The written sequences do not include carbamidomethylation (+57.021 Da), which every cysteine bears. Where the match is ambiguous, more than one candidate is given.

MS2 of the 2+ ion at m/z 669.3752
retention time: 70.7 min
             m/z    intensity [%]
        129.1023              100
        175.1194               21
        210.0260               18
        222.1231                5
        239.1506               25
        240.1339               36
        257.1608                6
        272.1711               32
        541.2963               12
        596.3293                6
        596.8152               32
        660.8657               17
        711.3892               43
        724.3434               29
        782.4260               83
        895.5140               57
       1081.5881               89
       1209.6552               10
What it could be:
  KQWLAGHLQTR: 99%
Chemical formula: C60H96N20O15
Precursor error: -0.4 ppm
Explained intensity: 70%
Backbone bonds with an ion: 6 of 10
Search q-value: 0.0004
Source protein: Glutamate 5-kinase (proB, Q88Q07)
Residues: 270-280
Species: Pseudomonas putida
Neutral mass: 1336.736 Da
Order not fixed by the main ion series: G6-T10
Explained peaks: 1081.5881 is y9; 782.4260 is y7; 895.5140 is y8; 711.3892 is y6; 240.1339 is b2-NH3; 596.8152 is y10-NH3++; 239.1506 is b2-H2O; 175.1194 is y1; 660.8657 is parent-NH3++; 541.2963 is y9++; 1209.6552 is y10; 257.1608 is b2; 596.3293 is y10-H2O++

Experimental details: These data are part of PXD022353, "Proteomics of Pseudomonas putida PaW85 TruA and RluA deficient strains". The sample analysed here came from Pseudomonas putida KT2440. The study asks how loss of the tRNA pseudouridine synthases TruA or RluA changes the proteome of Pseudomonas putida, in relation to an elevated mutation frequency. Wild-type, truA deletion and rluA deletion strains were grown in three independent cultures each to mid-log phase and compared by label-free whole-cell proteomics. The sample: strain: PaW85 (KT2440 isogenic); material: whole cells; genotype: wild type; medium: M9 glucose + casamino acids; time: mid-log phase. Cleavage enzyme: trypsin. The peptides were measured on LTQ Orbitrap XL.